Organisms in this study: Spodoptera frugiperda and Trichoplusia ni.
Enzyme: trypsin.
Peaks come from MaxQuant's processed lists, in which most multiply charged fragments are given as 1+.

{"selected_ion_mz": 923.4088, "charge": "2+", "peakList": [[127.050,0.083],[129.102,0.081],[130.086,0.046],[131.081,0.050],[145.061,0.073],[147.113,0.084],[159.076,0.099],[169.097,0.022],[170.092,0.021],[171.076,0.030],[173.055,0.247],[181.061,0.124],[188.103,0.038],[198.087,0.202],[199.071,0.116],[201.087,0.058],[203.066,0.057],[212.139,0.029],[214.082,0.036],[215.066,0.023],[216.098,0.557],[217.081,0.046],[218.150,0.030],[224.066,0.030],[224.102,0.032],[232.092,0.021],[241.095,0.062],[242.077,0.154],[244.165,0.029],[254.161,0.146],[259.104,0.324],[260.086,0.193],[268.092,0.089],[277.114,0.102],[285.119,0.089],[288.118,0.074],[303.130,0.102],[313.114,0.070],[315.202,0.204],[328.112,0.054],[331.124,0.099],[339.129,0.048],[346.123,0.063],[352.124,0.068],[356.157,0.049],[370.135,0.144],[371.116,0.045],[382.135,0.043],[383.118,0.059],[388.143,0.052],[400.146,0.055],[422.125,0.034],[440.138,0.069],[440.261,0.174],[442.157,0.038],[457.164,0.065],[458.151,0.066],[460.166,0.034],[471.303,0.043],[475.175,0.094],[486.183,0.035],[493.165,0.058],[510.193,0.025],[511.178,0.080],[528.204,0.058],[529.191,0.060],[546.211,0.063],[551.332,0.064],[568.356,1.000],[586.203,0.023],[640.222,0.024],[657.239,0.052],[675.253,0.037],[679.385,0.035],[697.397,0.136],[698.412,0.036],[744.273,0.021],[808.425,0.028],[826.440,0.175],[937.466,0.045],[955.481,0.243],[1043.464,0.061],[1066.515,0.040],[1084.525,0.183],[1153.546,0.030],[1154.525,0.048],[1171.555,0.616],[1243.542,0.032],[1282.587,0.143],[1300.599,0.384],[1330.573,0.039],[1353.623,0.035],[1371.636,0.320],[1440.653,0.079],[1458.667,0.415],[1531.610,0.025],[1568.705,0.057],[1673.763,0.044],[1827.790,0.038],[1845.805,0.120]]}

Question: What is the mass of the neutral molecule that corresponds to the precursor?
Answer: First m/z − 1.00728, then × 2: 1844.803 Da.

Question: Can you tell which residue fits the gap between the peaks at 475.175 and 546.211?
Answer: Gap: 71.036 | Match: alanine (A) | Residue mass: 71.037

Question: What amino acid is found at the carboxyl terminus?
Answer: Lysine, i.e. K.

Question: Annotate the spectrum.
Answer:
y1-H2O: 129.102
y1-NH3: 130.086
internal SA-CO: 131.081
a2: 145.061
y1: 147.113
internal SA: 159.076
internal PA: 169.097
b2: 173.055
internal SQ-CO: 188.103
internal SQ-H2O: 198.087
internal ES-H2O: 199.071
internal AE: 201.087
internal DS: 203.066
internal SQ: 216.098
internal ES: 217.081
y2: 218.150
a3: 232.092
b3-H2O: 242.077
internal PR: 254.161
b3: 260.086
internal SQS-H2O: 285.119
internal SAE: 288.118
internal SQS: 303.130
internal DSQ-H2O: 313.114
y3: 315.202
internal ESE-H2O: 328.112
internal DSQ: 331.124
internal ESE: 346.123
b4-H2O: 370.135
b4-NH3: 371.116
b4: 388.143
b5-H2O: 457.164
b5-NH3: 458.151
y4: 471.303
b5: 475.175
b6-H2O: 528.204
b6-NH3: 529.191
b6: 546.211
y5-NH3: 551.332
y5: 568.356
b7: 675.253
y6-H2O: 679.385
y6: 697.397
b8-H2O: 744.273
y7-H2O: 808.425
y7: 826.440
y8-H2O: 937.466
y8: 955.481
y9-H2O: 1066.515
y9: 1084.525
y10-H2O: 1153.546
y10-NH3: 1154.525
y10: 1171.555
y11-H2O: 1282.587
y11: 1300.599
y12-H2O: 1353.623
y12: 1371.636
y13-H2O: 1440.653
y13: 1458.667
b14: 1531.610
y14-H2O: 1568.705
y15: 1673.763
precursor: 1845.805

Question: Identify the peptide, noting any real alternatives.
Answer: GDSQSAESEEEEPRPAK
Conf.: 99%